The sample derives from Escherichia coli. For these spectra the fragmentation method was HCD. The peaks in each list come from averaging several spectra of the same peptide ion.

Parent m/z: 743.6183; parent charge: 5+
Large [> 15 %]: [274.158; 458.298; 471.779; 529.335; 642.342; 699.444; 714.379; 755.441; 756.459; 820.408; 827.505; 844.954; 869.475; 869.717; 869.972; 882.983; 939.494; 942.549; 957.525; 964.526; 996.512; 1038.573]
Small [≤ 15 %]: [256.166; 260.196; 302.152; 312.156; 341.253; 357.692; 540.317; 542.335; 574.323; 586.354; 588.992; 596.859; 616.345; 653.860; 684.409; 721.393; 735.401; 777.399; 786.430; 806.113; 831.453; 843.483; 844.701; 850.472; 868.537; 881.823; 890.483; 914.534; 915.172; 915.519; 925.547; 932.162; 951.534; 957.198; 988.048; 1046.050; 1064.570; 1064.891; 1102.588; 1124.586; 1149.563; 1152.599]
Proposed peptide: SGIGKVAAALGATLLLEHC(+57.02)KPDVIINTGSAGGLAPTLK
Confidence: very likely, 90%
Modifications: carbamidomethylation on C19; Backbone bonds with an ion: 14 of 37; Species: Escherichia coli; Residues whose order the peaks leave open: S1-V6, A12-I25, N26-T27, G32-L33, P35-T36, L37-K38
Explained peaks: 756.459 is y8, 458.298 is y4, 755.441 is b9, 529.335 is y5, 699.444 is y7, 827.505 is y9, 914.534 is y10, 915.519 is b27 3+ M+1, 684.409 is b8, 312.156 is internal PDV, 542.335 is b6, 540.317 is b13-H2O 2+, 925.547 is b11, 260.196 is y2, 915.172 is b27 3+, 868.537 is b10, 596.859 is b14-H2O 2+, 843.483 is b25 3+, 256.166 is y5-H2O 2+